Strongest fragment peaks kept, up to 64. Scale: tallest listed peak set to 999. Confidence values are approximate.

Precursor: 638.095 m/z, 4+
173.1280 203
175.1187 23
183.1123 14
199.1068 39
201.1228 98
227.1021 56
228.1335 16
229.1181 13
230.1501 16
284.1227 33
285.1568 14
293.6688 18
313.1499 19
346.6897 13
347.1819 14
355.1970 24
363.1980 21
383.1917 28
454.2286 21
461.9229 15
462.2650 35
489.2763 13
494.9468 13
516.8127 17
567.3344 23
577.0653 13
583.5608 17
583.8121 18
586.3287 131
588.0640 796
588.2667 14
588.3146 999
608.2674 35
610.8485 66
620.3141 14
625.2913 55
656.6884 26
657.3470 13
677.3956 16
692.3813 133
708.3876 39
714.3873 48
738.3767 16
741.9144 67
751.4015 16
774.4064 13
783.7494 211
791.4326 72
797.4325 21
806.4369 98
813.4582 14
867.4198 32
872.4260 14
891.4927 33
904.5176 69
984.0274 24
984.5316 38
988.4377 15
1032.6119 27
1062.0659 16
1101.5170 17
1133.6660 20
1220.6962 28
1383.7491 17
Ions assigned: 175.1187 (y1+), 363.1980 (y3+), 462.2650 (y4+), 677.3956 (y6+), 791.4326 (y7+), 904.5176 (y8+), 1032.6119 (y9+), 516.8127 (y9++), 1133.6660 (y10+), 567.3344 (y10++), 1220.6962 (y11+), 610.8485 (y11++), 1383.7491 (y12+), 692.3813 (y12++), 461.9229 (y12+++), 741.9144 (y13++), 494.9468 (y13+++), 806.4369 (y14++), 891.4927 (y16++), 984.0274 (y18++), 1062.0659 (y20++), 708.3876 (y20+++), 751.4015 (y21+++), 783.7494 (y22+++), 588.0640 (y22++++), 201.1228 (b2+), 774.4064 (y7-NH3+), 797.4325 (y14-H2O++), 183.1123 (b2-H2O+), 173.1280 (a2+), 228.1335 (GVA internal), 284.1227 (PEG internal), 285.1568 (VAN internal), 383.1917 (PEGV internal), 454.2286 (PEGVA internal), 588.3146 (y22++++ isotope), 984.5316 (y18++ isotope)
Top hit: SLPEGVANGIEVYSTKINSKVTSR [99%]
Mods: none
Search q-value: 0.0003

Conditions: Conditions of this sample: material: plasma. Proteolytic enzyme: trypsin. Fragmentation | HCD.